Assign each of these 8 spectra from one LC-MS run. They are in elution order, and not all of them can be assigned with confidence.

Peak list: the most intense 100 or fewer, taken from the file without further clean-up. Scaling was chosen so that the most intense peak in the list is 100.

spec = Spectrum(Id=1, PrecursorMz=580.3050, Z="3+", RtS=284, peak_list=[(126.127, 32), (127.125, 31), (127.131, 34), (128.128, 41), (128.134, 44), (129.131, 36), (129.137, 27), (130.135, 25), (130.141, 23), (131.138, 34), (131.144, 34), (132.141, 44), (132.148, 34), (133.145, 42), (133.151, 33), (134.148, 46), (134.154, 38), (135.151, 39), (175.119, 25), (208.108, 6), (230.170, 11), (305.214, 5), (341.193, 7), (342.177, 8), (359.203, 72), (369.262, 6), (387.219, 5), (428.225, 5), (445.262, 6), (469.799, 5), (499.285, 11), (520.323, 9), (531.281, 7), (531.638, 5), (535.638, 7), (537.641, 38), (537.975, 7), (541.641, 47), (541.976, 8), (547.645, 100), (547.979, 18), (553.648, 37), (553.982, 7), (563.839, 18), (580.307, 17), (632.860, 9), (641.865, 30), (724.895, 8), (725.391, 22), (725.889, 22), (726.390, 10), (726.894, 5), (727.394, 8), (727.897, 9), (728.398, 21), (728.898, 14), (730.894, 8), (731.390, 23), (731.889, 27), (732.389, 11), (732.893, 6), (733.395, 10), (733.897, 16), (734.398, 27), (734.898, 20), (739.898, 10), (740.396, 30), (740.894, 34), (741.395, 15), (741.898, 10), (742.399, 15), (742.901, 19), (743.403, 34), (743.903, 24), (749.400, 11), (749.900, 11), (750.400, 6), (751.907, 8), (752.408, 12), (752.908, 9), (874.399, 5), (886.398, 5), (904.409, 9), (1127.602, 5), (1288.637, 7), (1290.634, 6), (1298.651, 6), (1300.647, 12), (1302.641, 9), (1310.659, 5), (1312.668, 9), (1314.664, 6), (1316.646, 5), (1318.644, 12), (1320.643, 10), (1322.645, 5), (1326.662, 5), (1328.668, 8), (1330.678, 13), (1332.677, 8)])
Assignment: [TMTpro]-K[TMTpro]GGSTSSS[Phospho]PSR, 95%
Calculated mass: 1737.8908 Da | Precursor mass error: +1.4 ppm | Backbone bonds with an ion: 6 of 10 | From protein: Delta(14)-sterol reductase LBR (LBR, Q14739)
Interpreted peaks:
  126.127 reporter ion
  127.125 reporter ion
  127.131 reporter ion
  128.128 reporter ion
  128.134 reporter ion
  129.131 reporter ion
  129.137 reporter ion
  130.135 reporter ion
  130.141 reporter ion
  131.138 reporter ion
  131.144 reporter ion
  132.141 reporter ion
  132.148 reporter ion
  133.145 reporter ion
  133.151 reporter ion
  134.148 reporter ion
  134.154 reporter ion
  135.151 reporter ion
  175.119 y1+
  305.214 tag ion
  341.193 y3-H2O+
  342.177 y3-NH3+
  359.203 y3+
  369.262 b1++
  428.225 y4-H3PO4+
  469.799 b4++
  520.323 b5++
  547.645 precursor-H3PO4+++
  547.979 precursor-H3PO4+++ isotope
  563.839 b6++
  580.307 precursor+++
  641.865 b8-H3PO4++
  904.409 y10-H3PO4+

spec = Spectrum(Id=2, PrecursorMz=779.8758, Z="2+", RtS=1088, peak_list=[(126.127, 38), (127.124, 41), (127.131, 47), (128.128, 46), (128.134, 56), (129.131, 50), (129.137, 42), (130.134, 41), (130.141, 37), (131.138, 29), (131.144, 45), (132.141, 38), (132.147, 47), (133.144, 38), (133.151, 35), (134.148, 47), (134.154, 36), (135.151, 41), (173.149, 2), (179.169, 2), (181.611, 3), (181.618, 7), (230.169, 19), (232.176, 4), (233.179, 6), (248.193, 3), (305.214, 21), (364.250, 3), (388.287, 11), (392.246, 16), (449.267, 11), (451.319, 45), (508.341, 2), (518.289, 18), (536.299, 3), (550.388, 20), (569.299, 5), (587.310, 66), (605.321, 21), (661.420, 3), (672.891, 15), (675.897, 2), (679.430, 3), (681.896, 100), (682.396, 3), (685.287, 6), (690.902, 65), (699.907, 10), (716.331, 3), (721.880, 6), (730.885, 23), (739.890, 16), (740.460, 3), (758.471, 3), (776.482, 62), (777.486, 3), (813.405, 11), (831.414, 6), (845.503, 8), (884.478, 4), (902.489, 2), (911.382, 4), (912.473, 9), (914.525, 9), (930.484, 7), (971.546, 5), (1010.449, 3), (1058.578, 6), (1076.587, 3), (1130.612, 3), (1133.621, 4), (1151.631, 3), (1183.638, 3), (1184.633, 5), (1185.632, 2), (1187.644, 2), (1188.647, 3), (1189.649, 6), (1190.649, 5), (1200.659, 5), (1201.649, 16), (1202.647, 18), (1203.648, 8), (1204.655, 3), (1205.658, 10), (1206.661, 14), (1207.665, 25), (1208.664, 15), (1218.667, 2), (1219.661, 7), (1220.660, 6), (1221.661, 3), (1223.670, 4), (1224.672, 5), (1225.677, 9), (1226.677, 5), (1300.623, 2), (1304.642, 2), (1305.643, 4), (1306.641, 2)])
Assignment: [TMTpro]-SGS[Phospho]S[Phospho]PEVK[TMTpro], 99%
Calculated mass: 1557.7338 Da | Precursor mass error: +2.1 ppm | Backbone bonds with an ion: 6 of 7 | From protein: Serine/arginine repetitive matrix protein 2 (SRRM2, Q9UQ35)
Interpreted peaks:
  126.127 reporter ion
  127.124 reporter ion
  127.131 reporter ion
  128.128 reporter ion
  128.134 reporter ion
  129.131 reporter ion
  129.137 reporter ion
  130.134 reporter ion
  130.141 reporter ion
  131.138 reporter ion
  131.144 reporter ion
  132.141 reporter ion
  132.147 reporter ion
  133.144 reporter ion
  133.151 reporter ion
  134.148 reporter ion
  134.154 reporter ion
  135.151 reporter ion
  305.214 tag ion
  364.250 a1+
  392.246 b1+
  449.267 b2+
  451.319 y1+
  518.289 b3-H3PO4+
  550.388 y2+
  661.420 y3-H2O+
  679.430 y3+
  685.287 b4-H3PO4+
  730.885 precursor-H3PO4++
  758.471 y4-H2O+
  776.482 y4+
  777.486 y4+ isotope
  845.503 y5-H3PO4+
  911.382 b6-H3PO4+
  1010.449 b7-H3PO4+

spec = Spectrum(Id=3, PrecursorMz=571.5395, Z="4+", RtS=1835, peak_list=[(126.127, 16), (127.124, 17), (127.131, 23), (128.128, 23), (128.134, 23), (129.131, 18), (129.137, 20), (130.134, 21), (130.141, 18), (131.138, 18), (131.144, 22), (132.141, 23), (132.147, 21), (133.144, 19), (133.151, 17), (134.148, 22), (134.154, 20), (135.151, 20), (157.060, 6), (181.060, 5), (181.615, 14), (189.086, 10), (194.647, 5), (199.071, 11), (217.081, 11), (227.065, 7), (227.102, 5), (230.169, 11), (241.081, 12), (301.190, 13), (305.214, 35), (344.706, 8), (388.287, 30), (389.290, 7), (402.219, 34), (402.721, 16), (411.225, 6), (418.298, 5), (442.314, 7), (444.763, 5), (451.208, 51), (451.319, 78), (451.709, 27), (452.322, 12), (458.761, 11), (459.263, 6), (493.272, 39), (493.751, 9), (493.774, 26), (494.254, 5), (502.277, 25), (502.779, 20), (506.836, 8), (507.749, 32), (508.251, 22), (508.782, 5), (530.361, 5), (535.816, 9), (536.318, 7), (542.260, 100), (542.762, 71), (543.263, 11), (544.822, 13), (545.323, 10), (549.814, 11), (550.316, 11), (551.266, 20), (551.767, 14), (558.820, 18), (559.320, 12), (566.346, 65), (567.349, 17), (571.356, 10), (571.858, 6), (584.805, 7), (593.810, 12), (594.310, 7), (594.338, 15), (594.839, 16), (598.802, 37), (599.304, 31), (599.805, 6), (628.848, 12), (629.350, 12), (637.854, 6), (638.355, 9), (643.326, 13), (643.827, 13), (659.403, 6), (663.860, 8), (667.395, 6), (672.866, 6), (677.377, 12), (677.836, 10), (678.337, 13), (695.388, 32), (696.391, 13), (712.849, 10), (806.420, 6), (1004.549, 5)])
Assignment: [TMTpro]-RAS[Phospho]SDLSIASSEEDK[TMTpro], 90%; [TMTpro]-RASS[Phospho]DLSIASSEEDK[TMTpro], 5%
Calculated mass: 2282.1288 Da | Precursor mass error: +0.0 ppm | Backbone bonds with an ion: 7 of 14 | From protein: STE20-like serine/threonine-protein kinase (SLK, Q9H2G2)
Interpreted peaks for the leading candidate:
  126.127 reporter ion
  127.124 reporter ion
  127.131 reporter ion
  128.128 reporter ion
  128.134 reporter ion
  129.131 reporter ion
  129.137 reporter ion
  130.134 reporter ion
  130.141 reporter ion
  131.138 reporter ion
  131.144 reporter ion
  132.141 reporter ion
  132.147 reporter ion
  133.144 reporter ion
  133.151 reporter ion
  134.148 reporter ion
  134.154 reporter ion
  135.151 reporter ion
  189.086 internal SE-CO
  199.071 internal SE-H2O
  217.081 internal SE
  301.190 b3-H3PO4++
  305.214 tag ion
  344.706 b4-H3PO4++
  402.219 b5-H3PO4++
  402.721 b5-H3PO4++ isotope
  451.208 b5++
  451.319 y1+
  451.709 b5++ isotope
  452.322 y1+ isotope
  458.761 b6-H3PO4++
  459.263 b6-H3PO4++ isotope
  502.277 b7-H3PO4++
  502.779 b7-H3PO4++ isotope
  507.749 b6++
  508.251 b6++ isotope
  542.260 b7-H2O++
  542.762 b7-H2O++ isotope
  543.263 b7-H2O++ 2nd isotope
  551.266 b7++
  551.767 b7++ isotope
  558.820 b8-H3PO4++
  559.320 b8-H3PO4++ isotope
  566.346 y2+
  567.349 y2+ isotope
  594.338 b9-H3PO4++
  594.839 b9-H3PO4++ isotope
  598.802 b8-H2O++
  599.304 b8-H2O++ isotope
  599.805 b8-H2O++ 2nd isotope
  637.854 b10-H3PO4++
  643.326 b9++
  643.827 b9++ isotope
  677.377 y3-H2O+
  677.836 b10-H2O++
  678.337 b10-H2O++ isotope
  695.388 y3+
  696.391 y3+ isotope
  806.420 y4-H2O+

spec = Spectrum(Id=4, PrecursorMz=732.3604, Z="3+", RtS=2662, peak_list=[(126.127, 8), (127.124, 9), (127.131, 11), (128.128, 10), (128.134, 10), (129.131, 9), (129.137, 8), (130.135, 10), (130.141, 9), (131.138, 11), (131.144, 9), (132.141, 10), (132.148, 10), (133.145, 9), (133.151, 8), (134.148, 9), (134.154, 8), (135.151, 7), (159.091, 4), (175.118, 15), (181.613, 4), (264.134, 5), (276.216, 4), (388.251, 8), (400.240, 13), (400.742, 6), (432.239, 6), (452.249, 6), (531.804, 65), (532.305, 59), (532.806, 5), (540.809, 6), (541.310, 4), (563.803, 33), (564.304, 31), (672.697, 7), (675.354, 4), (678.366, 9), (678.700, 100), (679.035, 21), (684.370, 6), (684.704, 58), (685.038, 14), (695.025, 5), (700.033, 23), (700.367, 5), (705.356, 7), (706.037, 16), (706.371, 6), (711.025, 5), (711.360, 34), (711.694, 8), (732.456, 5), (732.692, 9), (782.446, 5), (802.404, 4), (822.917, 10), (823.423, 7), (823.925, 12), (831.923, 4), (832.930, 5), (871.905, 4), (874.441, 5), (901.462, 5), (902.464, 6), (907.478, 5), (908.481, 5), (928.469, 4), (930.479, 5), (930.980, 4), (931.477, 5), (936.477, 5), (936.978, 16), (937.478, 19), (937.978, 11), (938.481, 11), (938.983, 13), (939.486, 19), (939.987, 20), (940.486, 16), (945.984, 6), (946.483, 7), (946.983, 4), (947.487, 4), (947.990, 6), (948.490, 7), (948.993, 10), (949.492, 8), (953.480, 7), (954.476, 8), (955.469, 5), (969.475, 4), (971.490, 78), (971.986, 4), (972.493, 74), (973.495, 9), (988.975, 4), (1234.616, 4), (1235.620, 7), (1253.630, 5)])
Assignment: [TMTpro]-M[Oxidation]PSARPPS[Phospho]PPLSSWER, 99%
Calculated mass: 2194.0567 Da | Precursor mass error: +1.2 ppm | Backbone bonds with an ion: 5 of 15 | From protein: Kinesin-like protein KIF1C (KIF1C, O43896)
Interpreted peaks:
  126.127 reporter ion
  127.124 reporter ion
  127.131 reporter ion
  128.128 reporter ion
  128.134 reporter ion
  129.131 reporter ion
  129.137 reporter ion
  130.135 reporter ion
  130.141 reporter ion
  131.138 reporter ion
  131.144 reporter ion
  132.141 reporter ion
  132.148 reporter ion
  133.145 reporter ion
  133.151 reporter ion
  134.148 reporter ion
  134.154 reporter ion
  135.151 reporter ion
  159.091 W immonium
  175.118 y1+
  432.239 b5++
  452.249 b1+
  563.803 b8-H3PO4++
  564.304 b8-H3PO4++ isotope
  711.025 precursor-CH4SO+++
  874.441 y7+
  953.480 y8-H2O+
  971.490 y8+
  972.493 y8+ isotope
  973.495 y8+ 2nd isotope
  1234.616 y11-H3PO4+

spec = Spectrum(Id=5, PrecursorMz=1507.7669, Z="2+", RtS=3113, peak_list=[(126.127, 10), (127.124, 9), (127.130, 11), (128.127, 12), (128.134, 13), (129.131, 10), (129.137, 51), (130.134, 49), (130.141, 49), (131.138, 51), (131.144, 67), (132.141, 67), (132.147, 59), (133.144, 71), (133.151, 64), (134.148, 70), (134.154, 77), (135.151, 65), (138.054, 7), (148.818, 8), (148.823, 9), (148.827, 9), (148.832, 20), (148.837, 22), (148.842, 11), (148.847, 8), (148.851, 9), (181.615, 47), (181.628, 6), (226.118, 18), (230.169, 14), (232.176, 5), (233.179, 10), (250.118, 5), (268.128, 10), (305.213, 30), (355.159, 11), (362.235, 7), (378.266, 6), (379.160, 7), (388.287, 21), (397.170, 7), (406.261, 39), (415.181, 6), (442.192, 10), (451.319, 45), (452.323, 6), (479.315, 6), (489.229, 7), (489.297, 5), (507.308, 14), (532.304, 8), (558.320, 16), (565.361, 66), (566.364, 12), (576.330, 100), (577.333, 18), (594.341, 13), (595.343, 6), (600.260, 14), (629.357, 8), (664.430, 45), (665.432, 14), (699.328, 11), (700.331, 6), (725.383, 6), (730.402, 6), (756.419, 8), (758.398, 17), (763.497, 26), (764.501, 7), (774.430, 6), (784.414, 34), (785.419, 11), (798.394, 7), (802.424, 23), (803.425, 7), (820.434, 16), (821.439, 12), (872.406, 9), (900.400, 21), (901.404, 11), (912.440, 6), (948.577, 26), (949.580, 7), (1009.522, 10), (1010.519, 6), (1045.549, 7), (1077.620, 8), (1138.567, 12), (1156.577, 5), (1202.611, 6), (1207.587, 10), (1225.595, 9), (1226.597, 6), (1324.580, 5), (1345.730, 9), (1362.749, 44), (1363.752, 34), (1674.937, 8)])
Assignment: [TMTpro]-TTSPEPQES[Phospho]PTLPSTEGQVVNK[TMTpro], 85%; [TMTpro]-TTS[Phospho]PEPQESPTLPSTEGQVVNK[TMTpro], 10%
Calculated mass: 3013.5142 Da | Precursor mass error: +1.7 ppm | Backbone bonds with an ion: 12 of 21 | From protein: Smoothelin (SMTN, P53814)
Interpreted peaks for the leading candidate:
  126.127 reporter ion
  127.124 reporter ion
  127.130 reporter ion
  128.127 reporter ion
  128.134 reporter ion
  129.131 reporter ion
  129.137 reporter ion
  130.134 reporter ion
  130.141 reporter ion
  131.138 reporter ion
  131.144 reporter ion
  132.141 reporter ion
  132.147 reporter ion
  133.144 reporter ion
  133.151 reporter ion
  134.148 reporter ion
  134.154 reporter ion
  135.151 reporter ion
  226.118 internal PQ
  305.213 tag ion
  355.159 internal EPQ
  378.266 a1+
  406.261 b1+
  415.181 internal TSPE
  451.319 y1+
  452.323 y1+ isotope
  479.315 a2+
  489.297 b2-H2O+
  507.308 b2+
  565.361 y2+
  566.364 y2+ isotope
  576.330 b3-H2O+
  577.333 b3-H2O+ isotope
  594.341 b3+
  595.343 b3+ isotope
  600.260 internal PSTEGQ
  664.430 y3+
  665.432 y3+ isotope
  763.497 y4+
  764.501 y4+ isotope
  802.424 b5-H2O+
  803.425 b5-H2O+ isotope
  820.434 b5+
  821.439 b5+ isotope
  948.577 y6+
  949.580 y6+ isotope
  1045.549 b7+
  1077.620 y7+
  1156.577 b8-H2O+
  1345.730 y10-NH3+
  1362.749 y10+
  1363.752 y10+ isotope

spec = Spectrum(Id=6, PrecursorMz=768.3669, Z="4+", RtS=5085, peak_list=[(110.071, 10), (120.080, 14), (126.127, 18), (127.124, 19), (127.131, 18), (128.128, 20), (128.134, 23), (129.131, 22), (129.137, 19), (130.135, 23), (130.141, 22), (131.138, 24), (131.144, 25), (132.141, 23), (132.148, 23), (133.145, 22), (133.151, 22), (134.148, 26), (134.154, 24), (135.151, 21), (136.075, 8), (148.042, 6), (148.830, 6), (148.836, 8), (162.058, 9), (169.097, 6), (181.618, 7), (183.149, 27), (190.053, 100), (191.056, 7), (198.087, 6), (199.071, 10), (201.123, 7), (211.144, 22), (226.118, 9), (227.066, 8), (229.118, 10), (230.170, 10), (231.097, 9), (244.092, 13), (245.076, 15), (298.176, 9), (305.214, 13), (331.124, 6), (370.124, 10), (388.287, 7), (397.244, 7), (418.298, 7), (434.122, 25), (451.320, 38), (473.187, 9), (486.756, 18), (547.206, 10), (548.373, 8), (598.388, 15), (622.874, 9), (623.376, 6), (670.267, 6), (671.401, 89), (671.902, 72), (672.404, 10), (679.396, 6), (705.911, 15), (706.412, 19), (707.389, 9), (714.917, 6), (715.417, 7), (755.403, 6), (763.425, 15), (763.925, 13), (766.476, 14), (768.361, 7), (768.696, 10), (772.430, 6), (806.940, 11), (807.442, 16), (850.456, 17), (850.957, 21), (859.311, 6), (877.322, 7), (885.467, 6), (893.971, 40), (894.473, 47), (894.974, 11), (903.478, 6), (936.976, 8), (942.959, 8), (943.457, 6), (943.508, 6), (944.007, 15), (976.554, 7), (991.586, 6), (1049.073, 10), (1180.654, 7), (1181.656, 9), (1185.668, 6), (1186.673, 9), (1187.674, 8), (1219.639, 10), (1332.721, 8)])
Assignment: [Acetyl]-M[Oxidation]EDLDQSPLVSSSDS[Phospho]PPRPQPAFK[TMTpro], 85%; [Acetyl]-M[Oxidation]EDLDQSPLVSSS[Phospho]DSPPRPQPAFK[TMTpro], 10%
Calculated mass: 3069.4327 Da | Precursor mass error: +1.9 ppm | Backbone bonds with an ion: 11 of 23 | From protein: Reticulon-4 (RTN4, Q9NQC3)
Interpreted peaks for the leading candidate:
  120.080 F immonium
  126.127 reporter ion
  127.124 reporter ion
  127.131 reporter ion
  128.128 reporter ion
  128.134 reporter ion
  129.131 reporter ion
  129.137 reporter ion
  130.135 reporter ion
  130.141 reporter ion
  131.138 reporter ion
  131.144 reporter ion
  132.141 reporter ion
  132.148 reporter ion
  133.145 reporter ion
  133.151 reporter ion
  134.148 reporter ion
  134.154 reporter ion
  135.151 reporter ion
  162.058 a1+
  169.097 internal PA
  183.149 internal PL-CO
  190.053 b1+
  191.056 b1+ isotope
  201.123 internal DL-CO
  211.144 internal PL
  226.118 internal PQ
  227.066 internal ED-H2O
  229.118 internal DL
  244.092 internal DQ
  245.076 internal ED
  298.176 internal SPL
  305.214 tag ion
  331.124 internal DQS
  370.124 b3-CH4SO+
  397.244 internal SPLV
  434.122 b3+
  451.320 y1+
  473.187 internal EDLD
  547.206 b4+
  598.388 y2+
  622.874 y8++
  623.376 y8++ isotope
  671.401 y9++
  671.902 y9++ isotope
  672.404 y9++ 2nd isotope
  705.911 y10-H3PO4++
  706.412 y10-H3PO4++ isotope
  763.425 y11-H3PO4++
  763.925 y11-H3PO4++ isotope
  766.476 y4+
  768.361 precursor++++
  806.940 y12-H3PO4++
  807.442 y12-H3PO4++ isotope
  850.456 y13-H3PO4++
  850.957 y13-H3PO4++ isotope
  859.311 b7-H2O+
  877.322 b7+
  893.971 y14-H3PO4++
  894.473 y14-H3PO4++ isotope
  894.974 y14-H3PO4++ 2nd isotope
  942.959 y14++
  943.457 y14++ isotope
  943.508 y15-H3PO4++
  991.586 y6+

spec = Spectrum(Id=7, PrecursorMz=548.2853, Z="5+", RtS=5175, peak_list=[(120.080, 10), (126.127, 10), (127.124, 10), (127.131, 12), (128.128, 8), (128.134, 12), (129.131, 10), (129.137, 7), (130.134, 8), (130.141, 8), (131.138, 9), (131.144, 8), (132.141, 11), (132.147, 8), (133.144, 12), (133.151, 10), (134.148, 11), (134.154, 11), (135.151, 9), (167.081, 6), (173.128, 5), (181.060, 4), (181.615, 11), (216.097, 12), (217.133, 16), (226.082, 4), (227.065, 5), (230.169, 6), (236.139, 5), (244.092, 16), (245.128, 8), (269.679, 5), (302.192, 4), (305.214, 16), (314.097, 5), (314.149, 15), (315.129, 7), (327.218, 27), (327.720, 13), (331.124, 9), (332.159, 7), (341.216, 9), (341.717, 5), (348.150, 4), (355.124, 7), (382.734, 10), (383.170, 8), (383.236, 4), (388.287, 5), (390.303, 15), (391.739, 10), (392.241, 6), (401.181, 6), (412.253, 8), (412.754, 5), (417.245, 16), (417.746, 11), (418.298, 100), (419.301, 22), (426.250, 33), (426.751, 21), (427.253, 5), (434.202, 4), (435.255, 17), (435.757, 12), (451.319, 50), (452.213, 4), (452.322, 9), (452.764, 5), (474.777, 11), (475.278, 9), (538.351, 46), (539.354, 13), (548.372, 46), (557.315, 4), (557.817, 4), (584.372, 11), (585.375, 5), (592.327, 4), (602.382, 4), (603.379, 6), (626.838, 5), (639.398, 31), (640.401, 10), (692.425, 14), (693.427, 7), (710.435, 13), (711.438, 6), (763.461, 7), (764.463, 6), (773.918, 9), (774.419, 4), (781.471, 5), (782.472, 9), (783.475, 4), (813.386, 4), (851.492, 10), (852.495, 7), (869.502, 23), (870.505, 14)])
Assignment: [TMTpro]-LPS[Phospho]PTSPFSSLSQDQAATSK[TMTpro], 70%; [TMTpro]-LPSPT[Phospho]SPFSSLSQDQAATSK[TMTpro], 10%
From protein: LIM domain only protein 7 (LMO7, Q8WWI1)
Interpreted peaks for the leading candidate:
  120.080 F immonium
  126.127 reporter ion
  127.124 reporter ion
  127.131 reporter ion
  128.128 reporter ion
  128.134 reporter ion
  129.131 reporter ion
  129.137 reporter ion
  130.134 reporter ion
  130.141 reporter ion
  131.138 reporter ion
  131.144 reporter ion
  132.141 reporter ion
  132.147 reporter ion
  133.144 reporter ion
  133.151 reporter ion
  134.148 reporter ion
  134.154 reporter ion
  135.151 reporter ion
  216.097 internal SQ
  217.133 internal PF-CO
  244.092 internal QD
  245.128 internal PF
  269.679 y2++
  305.214 tag ion
  314.149 internal SPF-H2O
  315.129 internal DQA
  331.124 internal SQD
  332.159 internal SPF
  390.303 a1+
  418.298 b1+
  419.301 b1+ isotope
  451.319 y1+
  452.322 y1+ isotope
  538.351 y2+
  539.354 y2+ isotope
  584.372 b3-H3PO4+
  585.375 b3-H3PO4+ isotope
  639.398 y3+
  640.401 y3+ isotope
  692.425 y4-H2O+
  693.427 y4-H2O+ isotope
  710.435 y4+
  711.438 y4+ isotope
  763.461 y5-H2O+
  764.463 y5-H2O+ isotope
  781.471 y5+
  782.472 b5-H3PO4+
  783.475 b5-H3PO4+ isotope
  869.502 b6-H3PO4+
  870.505 b6-H3PO4+ isotope

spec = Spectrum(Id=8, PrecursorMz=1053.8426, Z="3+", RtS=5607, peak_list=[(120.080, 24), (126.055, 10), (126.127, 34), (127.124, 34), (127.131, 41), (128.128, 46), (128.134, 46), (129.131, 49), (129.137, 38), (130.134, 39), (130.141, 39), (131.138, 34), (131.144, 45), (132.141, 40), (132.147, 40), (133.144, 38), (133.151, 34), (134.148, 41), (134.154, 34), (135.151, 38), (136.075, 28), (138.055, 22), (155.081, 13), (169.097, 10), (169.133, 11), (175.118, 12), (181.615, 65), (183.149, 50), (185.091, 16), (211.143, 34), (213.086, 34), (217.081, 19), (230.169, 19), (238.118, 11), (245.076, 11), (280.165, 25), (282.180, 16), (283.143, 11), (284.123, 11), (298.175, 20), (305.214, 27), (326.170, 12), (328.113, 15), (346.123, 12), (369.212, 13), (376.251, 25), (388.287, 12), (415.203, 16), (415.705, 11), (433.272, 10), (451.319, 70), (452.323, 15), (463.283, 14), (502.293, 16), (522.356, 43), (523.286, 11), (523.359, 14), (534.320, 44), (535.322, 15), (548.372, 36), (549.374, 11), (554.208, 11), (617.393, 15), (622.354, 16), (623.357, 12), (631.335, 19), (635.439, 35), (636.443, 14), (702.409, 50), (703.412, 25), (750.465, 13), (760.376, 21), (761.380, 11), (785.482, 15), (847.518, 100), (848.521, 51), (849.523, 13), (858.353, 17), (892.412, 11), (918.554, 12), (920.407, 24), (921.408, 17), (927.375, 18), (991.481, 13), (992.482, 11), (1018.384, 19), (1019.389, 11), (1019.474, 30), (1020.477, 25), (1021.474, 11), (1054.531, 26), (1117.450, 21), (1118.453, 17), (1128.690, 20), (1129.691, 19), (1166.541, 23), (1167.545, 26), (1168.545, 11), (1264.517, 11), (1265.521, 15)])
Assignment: [TMTpro]-AGS[Phospho]EEC[Carbamidomethyl]VFYTDETASPLAPDLAK[TMTpro], 99%
Calculated mass: 3158.5016 Da | Precursor mass error: +1.4 ppm | Backbone bonds with an ion: 13 of 22 | From protein: Protein MTSS 2 (MTSS2, Q765P7)
Interpreted peaks:
  120.080 F immonium
  126.127 reporter ion
  127.124 reporter ion
  127.131 reporter ion
  128.128 reporter ion
  128.134 reporter ion
  129.131 reporter ion
  129.137 reporter ion
  130.134 reporter ion
  130.141 reporter ion
  131.138 reporter ion
  131.144 reporter ion
  132.141 reporter ion
  132.147 reporter ion
  133.144 reporter ion
  133.151 reporter ion
  134.148 reporter ion
  134.154 reporter ion
  135.151 reporter ion
  136.075 Y immonium
  280.165 internal SPL-H2O
  282.180 internal PLA
  284.123 internal APD
  298.175 internal SPL
  305.214 tag ion
  326.170 internal PDL
  328.113 internal TDE-H2O
  346.123 internal TDE
  369.212 internal ASPL
  376.251 b1+
  433.272 b2+
  451.319 y1+
  452.323 y1+ isotope
  502.293 b3-H3PO4+
  522.356 y2+
  523.359 y2+ isotope
  631.335 b4-H3PO4+
  635.439 y3+
  636.443 y3+ isotope
  750.465 y4+
  760.376 b5-H3PO4+
  761.380 b5-H3PO4+ isotope
  847.518 y5+
  848.521 y5+ isotope
  849.523 y5+ 2nd isotope
  858.353 b5+
  918.554 y6+
  920.407 b6-H3PO4+
  921.408 b6-H3PO4+ isotope
  1018.384 b6+
  1019.389 b6+ isotope
  1019.474 b7-H3PO4+
  1020.477 b7-H3PO4+ isotope
  1021.474 b7-H3PO4+ 2nd isotope
  1117.450 b7+
  1118.453 b7+ isotope
  1128.690 y8+
  1129.691 y8+ isotope
  1166.541 b8-H3PO4+
  1167.545 b8-H3PO4+ isotope
  1168.545 b8-H3PO4+ 2nd isotope
  1264.517 b8+
  1265.521 b8+ isotope

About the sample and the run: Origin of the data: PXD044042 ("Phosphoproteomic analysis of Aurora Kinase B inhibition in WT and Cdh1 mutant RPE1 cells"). Sample from Homo sapiens. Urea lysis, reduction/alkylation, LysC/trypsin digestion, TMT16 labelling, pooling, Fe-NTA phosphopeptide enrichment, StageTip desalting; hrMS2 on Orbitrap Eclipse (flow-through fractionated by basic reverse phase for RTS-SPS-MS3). Conditions of this sample: strain: RPE1; material: cells; tmt mix: wild type and Cdh1 mutant, barasertib and untreated. Protease used: trypsin. Note that the data were acquired on Orbitrap Eclipse with HCD fragmentation.